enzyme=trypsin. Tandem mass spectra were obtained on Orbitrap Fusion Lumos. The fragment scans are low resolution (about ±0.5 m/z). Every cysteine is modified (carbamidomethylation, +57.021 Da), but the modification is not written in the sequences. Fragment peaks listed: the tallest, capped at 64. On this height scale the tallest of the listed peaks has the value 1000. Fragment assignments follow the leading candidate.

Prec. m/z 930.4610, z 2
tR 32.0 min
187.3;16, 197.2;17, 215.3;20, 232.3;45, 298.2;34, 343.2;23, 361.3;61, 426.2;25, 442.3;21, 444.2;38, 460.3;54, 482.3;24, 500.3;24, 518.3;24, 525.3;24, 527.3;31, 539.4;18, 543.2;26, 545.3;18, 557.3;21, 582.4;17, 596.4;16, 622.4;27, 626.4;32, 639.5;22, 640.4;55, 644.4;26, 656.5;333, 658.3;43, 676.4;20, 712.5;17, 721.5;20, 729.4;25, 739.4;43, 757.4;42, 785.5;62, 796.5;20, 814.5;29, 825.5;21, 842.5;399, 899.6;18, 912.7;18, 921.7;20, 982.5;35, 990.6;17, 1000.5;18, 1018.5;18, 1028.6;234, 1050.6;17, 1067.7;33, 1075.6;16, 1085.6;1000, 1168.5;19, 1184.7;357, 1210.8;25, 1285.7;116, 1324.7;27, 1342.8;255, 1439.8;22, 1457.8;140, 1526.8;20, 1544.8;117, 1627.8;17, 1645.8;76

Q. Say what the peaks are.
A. y2 232.3, y3 361.3, y4 460.3, y6 656.5, y7 785.5, y8 842.5, y9 1028.6, y10 1085.6, y10(2+) 543.2, y11 1184.7, y12 1285.7, y13 1342.8, y14 1457.8, y14(2+) 729.4, y15 1544.8, y16 1645.8, b2 215.3, b5 518.3, b7 676.4, b10 1018.5, b11 1075.6, y3-18 343.2, y4-18 442.3, y6-17 639.5, y8-17 825.5, y10-18 1067.7, y13-18 1324.7, y14-18 1439.8, y15-18 1526.8, y16-18 1627.8, b2-18 197.2, b3-18 298.2, b5-18 500.3, b6-18 557.3, b7-18 658.3, b8-18 757.4, b9-18 814.5, parent-18(2+) 921.7

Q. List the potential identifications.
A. LTTSDGTVGWGEPVVEGR
Match probability: 0.99